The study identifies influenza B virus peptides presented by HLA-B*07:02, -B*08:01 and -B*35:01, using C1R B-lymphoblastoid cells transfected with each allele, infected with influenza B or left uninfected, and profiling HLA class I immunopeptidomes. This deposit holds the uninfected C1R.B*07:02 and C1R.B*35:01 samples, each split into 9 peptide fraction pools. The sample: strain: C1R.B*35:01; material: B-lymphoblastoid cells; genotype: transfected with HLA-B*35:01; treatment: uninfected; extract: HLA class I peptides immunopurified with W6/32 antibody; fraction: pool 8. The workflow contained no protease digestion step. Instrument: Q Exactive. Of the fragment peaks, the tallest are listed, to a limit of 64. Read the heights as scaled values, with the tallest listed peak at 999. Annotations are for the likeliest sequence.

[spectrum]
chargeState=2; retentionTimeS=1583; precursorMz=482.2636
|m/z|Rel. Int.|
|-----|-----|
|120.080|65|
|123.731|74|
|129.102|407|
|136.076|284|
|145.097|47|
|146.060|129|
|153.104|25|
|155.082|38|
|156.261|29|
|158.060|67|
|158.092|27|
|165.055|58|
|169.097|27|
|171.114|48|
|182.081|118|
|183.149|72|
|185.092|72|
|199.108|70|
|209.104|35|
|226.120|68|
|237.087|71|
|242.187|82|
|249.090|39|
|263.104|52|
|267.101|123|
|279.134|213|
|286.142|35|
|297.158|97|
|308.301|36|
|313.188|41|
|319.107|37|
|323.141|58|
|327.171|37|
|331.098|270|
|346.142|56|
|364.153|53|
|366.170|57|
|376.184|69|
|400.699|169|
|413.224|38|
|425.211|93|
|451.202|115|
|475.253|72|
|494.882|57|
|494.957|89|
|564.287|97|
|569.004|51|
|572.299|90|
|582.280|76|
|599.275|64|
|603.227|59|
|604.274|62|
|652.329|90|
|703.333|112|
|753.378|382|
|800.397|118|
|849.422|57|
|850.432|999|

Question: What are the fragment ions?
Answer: 182.08 y1 +Y, 279.13 y2 +P, 366.17 y3 +S, 652.33 y6 +GKT, 753.38 y7 +T, 850.43 y8 +P, 183.15 a2, 286.14 internal TSP, 136.08 immonium Y

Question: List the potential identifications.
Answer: IPTGKTSPY (very strong, 99%)

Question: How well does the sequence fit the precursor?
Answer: Theory gives m/z 482.2609; the error is then +5.5 ppm.